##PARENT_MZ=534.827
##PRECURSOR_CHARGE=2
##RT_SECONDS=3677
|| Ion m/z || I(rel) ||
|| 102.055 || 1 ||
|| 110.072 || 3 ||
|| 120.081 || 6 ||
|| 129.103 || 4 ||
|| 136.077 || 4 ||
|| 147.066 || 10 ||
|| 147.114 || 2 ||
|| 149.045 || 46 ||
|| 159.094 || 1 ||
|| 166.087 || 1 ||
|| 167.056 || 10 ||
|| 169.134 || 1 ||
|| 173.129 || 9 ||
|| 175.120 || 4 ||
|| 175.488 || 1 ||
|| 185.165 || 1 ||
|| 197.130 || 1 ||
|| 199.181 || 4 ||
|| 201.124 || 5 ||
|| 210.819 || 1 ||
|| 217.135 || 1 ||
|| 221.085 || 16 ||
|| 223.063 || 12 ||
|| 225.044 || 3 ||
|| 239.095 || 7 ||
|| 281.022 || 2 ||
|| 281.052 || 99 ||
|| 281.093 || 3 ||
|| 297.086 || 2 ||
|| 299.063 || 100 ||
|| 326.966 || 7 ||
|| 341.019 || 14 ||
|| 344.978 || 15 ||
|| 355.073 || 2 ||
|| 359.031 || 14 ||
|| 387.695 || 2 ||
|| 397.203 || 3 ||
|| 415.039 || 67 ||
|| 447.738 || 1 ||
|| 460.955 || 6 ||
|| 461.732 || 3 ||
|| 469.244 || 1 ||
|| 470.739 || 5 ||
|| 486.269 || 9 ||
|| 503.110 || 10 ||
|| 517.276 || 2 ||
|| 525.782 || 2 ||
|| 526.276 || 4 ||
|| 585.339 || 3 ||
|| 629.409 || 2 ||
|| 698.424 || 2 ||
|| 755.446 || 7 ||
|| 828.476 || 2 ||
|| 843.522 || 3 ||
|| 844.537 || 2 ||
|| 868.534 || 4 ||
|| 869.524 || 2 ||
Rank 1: SLLGLVPVDR (prob. 85%) or anything else (prob. 15%)
Chemical formula: C48H85N13O14
Calculated mass: 1067.6339 Da
Matched intensity: 8%
Cleavages seen: 6 of 9
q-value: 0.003
Neutral mass: 1067.639 Da
Peptide ends: one end was not made by the enzyme
Residues the ladder does not order: S1-L2, P7-D9
Assignments:
173.129	a2
175.120	y1
201.124	b2
469.244	y4-NH3
486.269	y4
585.339	y5
698.424	y6
755.446	y7
868.534	y8

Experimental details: organism=Saccharomyces cerevisiae. The sample: material: mitochondria; genotype: wild type; method: Orbitrap Exploris 480, DDA positive mode. Digestion was done with trypsin. The data were collected using HCD fragmentation.